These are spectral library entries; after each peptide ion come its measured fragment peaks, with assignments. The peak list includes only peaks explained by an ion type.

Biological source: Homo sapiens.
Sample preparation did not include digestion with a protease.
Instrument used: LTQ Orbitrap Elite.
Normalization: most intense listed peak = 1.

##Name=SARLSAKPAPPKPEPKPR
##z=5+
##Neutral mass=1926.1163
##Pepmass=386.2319
# Ion m/z;Relative intensity;annotation
249.164;0.762;y4(2+)
266.150;0.020;int PAP
272.172;0.195;y2
349.211;0.042;y9(3+)
362.212;0.074;y6(2+)
400.268;0.021;y3
428.261;0.019;b4
441.762;0.206;b9(2+)
474.785;0.068;y8(2+)
477.609;1.000;b14(3+)
490.289;0.031;b10(2+)
497.321;0.021;y4
523.312;0.080;y9(2+)
538.815;0.022;b11(2+)
549.302;0.038;int PPKPE
586.331;0.051;b6
602.863;0.041;b12(2+)
603.363;0.043;b12(2+) iso1
714.427;0.026;b7
Est. probability: 95%